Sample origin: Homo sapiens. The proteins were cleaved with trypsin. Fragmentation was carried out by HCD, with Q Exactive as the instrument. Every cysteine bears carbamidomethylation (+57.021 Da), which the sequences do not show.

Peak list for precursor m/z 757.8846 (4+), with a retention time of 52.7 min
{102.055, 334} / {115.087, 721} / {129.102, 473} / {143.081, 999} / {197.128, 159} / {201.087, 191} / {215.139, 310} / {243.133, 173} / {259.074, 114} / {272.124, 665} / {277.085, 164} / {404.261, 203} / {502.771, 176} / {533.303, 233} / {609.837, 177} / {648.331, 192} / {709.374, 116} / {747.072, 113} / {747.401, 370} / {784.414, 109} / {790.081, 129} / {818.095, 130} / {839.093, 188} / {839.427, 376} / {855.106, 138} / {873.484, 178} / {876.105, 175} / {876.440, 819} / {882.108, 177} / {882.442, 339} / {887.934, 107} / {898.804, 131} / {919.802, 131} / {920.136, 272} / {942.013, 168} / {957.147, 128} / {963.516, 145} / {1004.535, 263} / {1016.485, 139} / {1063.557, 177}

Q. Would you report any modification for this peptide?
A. Yes. Modification(s): oxidation on M6.

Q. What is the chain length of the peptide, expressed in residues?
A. 26 residues in total.

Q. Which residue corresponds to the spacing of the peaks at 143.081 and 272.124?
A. The distance between the peaks is 129.043, which fits the residue mass of glutamate (E), 129.043.

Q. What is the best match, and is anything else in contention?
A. AAELEM(ox)ELNEHSLVIDTLKEVDETRK - near certain

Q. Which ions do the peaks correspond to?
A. {"102.06": "imm(E)", "115.09": "a2", "129.10": "y1-H2O", "143.08": "b2", "197.13": "int(TL-H2O)", "201.09": "int(AE)", "215.14": "int(TL)", "243.13": "int(EL)", "259.07": "int(EM(ox)-H2O)", "272.12": "b3", "277.09": "int(EM(ox))", "404.26": "y3", "502.77": "y8²⁺", "533.30": "y4", "609.84": "y10²⁺", "648.33": "y5", "709.37": "y18³⁺", "747.07": "y19³⁺", "747.40": "y6", "790.08": "y20³⁺", "839.09": "y21³⁺", "839.43": "y21³⁺ iso1", "873.48": "y15²⁺", "876.44": "y7", "882.11": "y22³⁺", "882.44": "y22³⁺ iso1", "919.80": "y23³⁺", "920.14": "y23³⁺ iso1", "942.01": "y16²⁺", "1004.54": "y8", "1063.56": "y18²⁺"}

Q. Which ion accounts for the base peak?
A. The ion b2 accounts for m/z 143.081: the first 2 residues (AA), charge 1+.

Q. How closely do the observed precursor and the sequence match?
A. With a calculated m/z of 757.8840, the error comes to +0.7 ppm.

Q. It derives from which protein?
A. Prefoldin subunit 2 (PFDN2, Q9UHV9), residues 44 to 69.